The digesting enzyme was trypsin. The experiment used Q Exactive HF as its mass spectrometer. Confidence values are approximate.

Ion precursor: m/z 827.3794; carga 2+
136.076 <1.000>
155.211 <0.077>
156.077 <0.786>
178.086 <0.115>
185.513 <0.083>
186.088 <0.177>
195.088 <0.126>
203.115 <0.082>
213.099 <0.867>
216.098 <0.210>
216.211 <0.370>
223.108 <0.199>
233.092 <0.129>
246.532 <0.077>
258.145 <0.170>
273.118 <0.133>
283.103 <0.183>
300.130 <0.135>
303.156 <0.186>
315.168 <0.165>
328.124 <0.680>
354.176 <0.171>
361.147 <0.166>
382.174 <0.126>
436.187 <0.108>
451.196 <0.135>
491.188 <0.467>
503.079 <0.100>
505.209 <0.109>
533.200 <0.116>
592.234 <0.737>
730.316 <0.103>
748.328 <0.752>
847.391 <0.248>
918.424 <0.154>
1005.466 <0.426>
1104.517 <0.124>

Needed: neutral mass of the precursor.
Computed: 1652.744 Da. Method: (m/z − 1.00728) × 2.

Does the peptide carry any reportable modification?
None to report.

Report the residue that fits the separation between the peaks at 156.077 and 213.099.
For a gap of 57.022, the match is glycine (G), with residue mass 57.021.

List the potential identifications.
1. YSQGNVSAVGVTYDGH, very strong

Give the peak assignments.
m/z 156.077: y1
m/z 213.099: y2
m/z 328.124: y3
m/z 491.188: y4
m/z 592.234: y5
m/z 748.328: y7
m/z 847.391: y8
m/z 918.424: y9
m/z 1005.466: y10
m/z 1104.517: y11
m/z 436.187: b4
m/z 195.088: y2-H2O
m/z 730.316: y7-H2O
m/z 233.092: b2-H2O
m/z 361.147: b3-H2O
m/z 533.200: b5-NH3
m/z 223.108: a2
m/z 186.088: internal QG
m/z 216.098: internal SQ
m/z 258.145: internal VSA
m/z 273.118: internal SQG
m/z 300.130: internal QGN
m/z 315.168: internal SAVG
m/z 136.076: Imm-Y

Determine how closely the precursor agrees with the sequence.
Calculated m/z: 827.3788; error: +0.7 ppm.

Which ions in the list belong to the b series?
b4.

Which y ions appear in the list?
y1, y2, y3, y4, y5, y7, y8, y9, y10 and y11.